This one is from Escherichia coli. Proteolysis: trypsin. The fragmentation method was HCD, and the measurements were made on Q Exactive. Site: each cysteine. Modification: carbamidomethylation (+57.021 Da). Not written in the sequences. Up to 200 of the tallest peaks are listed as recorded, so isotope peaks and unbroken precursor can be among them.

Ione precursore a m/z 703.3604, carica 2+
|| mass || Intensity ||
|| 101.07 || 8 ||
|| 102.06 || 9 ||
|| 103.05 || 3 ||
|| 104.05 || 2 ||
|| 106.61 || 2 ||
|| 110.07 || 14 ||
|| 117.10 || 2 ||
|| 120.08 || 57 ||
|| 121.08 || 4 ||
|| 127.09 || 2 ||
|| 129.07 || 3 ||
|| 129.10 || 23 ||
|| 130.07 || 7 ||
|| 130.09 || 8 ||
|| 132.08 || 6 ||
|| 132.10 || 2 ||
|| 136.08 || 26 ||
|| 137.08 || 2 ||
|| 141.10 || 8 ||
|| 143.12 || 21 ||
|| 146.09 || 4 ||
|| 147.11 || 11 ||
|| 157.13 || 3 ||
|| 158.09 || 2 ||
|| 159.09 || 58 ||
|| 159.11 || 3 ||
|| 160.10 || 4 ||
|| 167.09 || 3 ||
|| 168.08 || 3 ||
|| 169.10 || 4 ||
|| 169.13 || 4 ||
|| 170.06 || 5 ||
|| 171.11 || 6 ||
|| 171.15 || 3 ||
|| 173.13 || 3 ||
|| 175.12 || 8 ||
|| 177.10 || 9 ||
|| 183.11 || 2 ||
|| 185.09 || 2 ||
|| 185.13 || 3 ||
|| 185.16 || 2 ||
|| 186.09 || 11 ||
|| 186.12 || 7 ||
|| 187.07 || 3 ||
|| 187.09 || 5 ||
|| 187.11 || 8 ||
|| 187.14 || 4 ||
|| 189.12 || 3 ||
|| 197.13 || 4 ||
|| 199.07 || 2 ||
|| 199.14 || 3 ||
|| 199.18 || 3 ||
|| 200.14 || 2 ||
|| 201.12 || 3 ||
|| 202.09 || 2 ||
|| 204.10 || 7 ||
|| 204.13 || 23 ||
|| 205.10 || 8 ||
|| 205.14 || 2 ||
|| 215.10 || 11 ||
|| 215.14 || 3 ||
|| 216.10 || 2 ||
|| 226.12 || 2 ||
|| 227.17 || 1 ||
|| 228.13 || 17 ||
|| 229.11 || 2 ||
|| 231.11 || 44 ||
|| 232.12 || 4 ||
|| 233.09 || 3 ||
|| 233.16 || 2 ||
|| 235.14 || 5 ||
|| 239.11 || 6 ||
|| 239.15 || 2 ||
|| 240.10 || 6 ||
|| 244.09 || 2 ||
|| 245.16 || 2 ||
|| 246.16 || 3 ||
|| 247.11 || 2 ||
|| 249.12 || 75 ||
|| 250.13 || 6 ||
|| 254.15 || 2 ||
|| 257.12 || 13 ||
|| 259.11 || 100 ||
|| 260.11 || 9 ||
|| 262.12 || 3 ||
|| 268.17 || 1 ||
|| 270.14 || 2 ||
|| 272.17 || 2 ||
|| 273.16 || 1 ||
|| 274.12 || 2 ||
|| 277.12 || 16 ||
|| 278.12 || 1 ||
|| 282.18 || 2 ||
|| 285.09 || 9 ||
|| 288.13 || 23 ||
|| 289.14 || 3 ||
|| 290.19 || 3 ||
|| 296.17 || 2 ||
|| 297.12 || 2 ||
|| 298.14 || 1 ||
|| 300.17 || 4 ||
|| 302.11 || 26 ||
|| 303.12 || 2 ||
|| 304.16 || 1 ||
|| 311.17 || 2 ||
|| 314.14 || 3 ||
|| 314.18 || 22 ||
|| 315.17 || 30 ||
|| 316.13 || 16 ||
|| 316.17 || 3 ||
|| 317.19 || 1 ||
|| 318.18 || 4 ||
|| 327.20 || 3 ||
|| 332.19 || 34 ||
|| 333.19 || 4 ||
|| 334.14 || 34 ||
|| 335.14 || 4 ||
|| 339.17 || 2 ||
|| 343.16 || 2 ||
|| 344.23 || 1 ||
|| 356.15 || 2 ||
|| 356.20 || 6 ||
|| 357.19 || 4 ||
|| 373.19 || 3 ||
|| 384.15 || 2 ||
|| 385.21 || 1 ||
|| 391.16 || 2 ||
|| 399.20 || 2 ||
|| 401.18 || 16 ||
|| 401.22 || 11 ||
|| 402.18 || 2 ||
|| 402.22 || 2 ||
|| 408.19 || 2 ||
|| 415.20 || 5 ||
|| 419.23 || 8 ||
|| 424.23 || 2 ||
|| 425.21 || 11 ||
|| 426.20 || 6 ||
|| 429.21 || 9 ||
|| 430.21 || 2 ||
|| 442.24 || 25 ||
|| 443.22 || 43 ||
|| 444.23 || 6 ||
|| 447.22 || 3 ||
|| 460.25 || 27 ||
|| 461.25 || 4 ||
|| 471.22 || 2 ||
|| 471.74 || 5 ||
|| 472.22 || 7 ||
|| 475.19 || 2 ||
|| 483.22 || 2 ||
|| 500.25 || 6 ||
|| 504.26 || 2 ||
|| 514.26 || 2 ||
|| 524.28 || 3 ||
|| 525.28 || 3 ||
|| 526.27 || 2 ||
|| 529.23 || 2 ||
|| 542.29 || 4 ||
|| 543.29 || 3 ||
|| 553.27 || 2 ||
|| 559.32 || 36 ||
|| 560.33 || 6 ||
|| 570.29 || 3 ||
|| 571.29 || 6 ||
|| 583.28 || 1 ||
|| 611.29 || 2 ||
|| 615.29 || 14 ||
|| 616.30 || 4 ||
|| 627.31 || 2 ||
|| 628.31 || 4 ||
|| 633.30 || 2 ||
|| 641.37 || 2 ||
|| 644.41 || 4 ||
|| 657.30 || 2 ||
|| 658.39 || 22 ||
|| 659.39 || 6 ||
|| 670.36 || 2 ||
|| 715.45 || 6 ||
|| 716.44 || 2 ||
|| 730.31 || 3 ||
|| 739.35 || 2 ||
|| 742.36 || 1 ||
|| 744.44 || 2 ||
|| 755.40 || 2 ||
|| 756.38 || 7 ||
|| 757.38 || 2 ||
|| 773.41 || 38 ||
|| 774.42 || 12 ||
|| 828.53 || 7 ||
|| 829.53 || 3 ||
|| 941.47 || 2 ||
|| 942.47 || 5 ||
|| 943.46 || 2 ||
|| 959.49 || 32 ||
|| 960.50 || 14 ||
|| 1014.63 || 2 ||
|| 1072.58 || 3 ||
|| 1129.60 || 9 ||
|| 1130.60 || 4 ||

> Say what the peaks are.
y1 +K at 147.11, y2 +G at 204.13, y3 +Q at 332.19, y4 +Q at 460.25, y5 +V at 559.32, y6 +V at 658.39, y7 +D at 773.41, y8 +W at 959.49, y9 +L at 1072.58, y10 +G at 1129.60, b2 +EF at 277.12, b3 +G at 334.14, b4 +L at 447.22, b5 +W at 633.30, y1-18 at 129.10, y1-17 at 130.09, y2-18 at 186.12, y2-17 at 187.11, y3-18 at 314.18, y3-17 at 315.17, y4-18 at 442.24, y4-17 at 443.22, y5-17 at 542.29, y7-18 at 755.40, y8-17 at 942.47, y8-17(2+) at 471.74, b2-18 at 259.11, b3-18 at 316.13, b4-18 at 429.21, b5-18 at 615.29, b6-18 at 730.31, a1 at 102.06, a2 at 249.12, a4 at 419.23, GL-28 internal at 143.12, GL internal at 171.11, VV-28 internal at 171.15, FG-28 internal at 177.10, VV internal at 199.14, VQ-28 internal at 200.14, FG internal at 205.10, DV internal at 215.10, VQ internal at 228.13, QQ internal at 257.12, LW-28 internal at 272.17, WD-28 internal at 274.12, LW internal at 300.17, WD internal at 302.11, QQG internal at 314.14, FGL internal at 318.18, VVQ internal at 327.20, GLW internal at 357.19, WDV internal at 401.18, LWD internal at 415.20, GLWD internal at 472.22, WDVV internal at 500.25, FGLW internal at 504.26, immonium Q at 101.07, immonium F at 120.08, immonium W at 159.09, immonium F+i at 121.08, immonium W+i at 160.10, y2+i at 205.14, a2+i at 250.13, b2-18+i at 260.11, b2+i at 278.12, WD internal+i at 303.12, y3-17+i at 316.17, y3+i at 333.19, b3+i at 335.14, WDV internal+i at 402.18, b4-18+i at 430.21, y4-17+i at 444.23, y4+i at 461.25, y5-17+i at 543.29, y5+i at 560.33, b5-18+i at 616.30, y6+i at 659.39, y7+i at 774.42, y8+i at 960.50, y10+i at 1130.60

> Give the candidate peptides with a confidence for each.
EFGLWDVVQQGK - 0.99

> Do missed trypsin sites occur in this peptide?
Missed sites: 0.

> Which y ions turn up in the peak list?
y1, y2, y3, y4, y5, y6, y7, y8, y9 and y10.

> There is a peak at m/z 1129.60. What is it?
You are looking at y10 at m/z 1129.60, which corresponds to the last 10 residues (GLWDVVQQGK), charge 1+.

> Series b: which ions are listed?
b2, b3, b4 and b5.